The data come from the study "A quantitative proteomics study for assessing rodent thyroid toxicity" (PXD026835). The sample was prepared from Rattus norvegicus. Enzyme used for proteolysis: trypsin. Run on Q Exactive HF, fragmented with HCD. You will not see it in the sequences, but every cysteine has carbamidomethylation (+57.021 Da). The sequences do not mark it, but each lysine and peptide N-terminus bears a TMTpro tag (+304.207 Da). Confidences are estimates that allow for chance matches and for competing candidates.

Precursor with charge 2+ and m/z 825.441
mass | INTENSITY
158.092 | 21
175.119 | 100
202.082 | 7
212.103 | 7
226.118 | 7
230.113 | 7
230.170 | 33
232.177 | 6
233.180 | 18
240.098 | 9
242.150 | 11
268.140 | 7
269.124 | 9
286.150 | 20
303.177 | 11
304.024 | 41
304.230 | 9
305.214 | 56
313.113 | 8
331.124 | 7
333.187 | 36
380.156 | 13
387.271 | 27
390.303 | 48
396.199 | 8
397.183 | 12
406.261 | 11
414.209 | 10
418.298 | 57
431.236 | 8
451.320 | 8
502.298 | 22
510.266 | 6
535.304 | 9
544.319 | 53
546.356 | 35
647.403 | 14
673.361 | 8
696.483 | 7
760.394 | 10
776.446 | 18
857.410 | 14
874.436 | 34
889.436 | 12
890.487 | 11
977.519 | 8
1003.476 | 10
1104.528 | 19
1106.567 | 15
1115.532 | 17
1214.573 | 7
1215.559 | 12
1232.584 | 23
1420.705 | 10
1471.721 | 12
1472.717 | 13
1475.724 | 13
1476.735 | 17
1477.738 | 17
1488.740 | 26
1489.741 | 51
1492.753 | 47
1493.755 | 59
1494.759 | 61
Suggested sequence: LQTENSELQQR (0.99)
Calculated mass: 1648.8705 Da; Share of listed intensity explained: 51%; Cleavages seen: 10 of 10; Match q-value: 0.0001; Source protein: General vesicular transport factor p115 (Uso1, P41542); Residues the ladder does not order: none
Matched peaks: y1-NH3 at 158.092; y1 at 175.119; internal-NS at 202.082; internal-QT-H2O at 212.103; internal-QT at 230.113; internal-LQ at 242.150; y2-NH3 at 286.150; y2 at 303.177; cleaved tag at 305.214; internal-ENS-H2O at 313.113; internal-ENS at 331.124; a1 at 390.303; y3-NH3 at 414.209; b1 at 418.298; y3 at 431.236; y4 at 544.319; b2 at 546.356; b3 at 647.403; y5 at 673.361; y6 at 760.394; b4 at 776.446; y7-NH3 at 857.410; y7 at 874.436; b5 at 890.487; b6 at 977.519; y8 at 1003.476; y9 at 1104.528; b7 at 1106.567; y10-H2O at 1214.573; y10-NH3 at 1215.559; y10 at 1232.584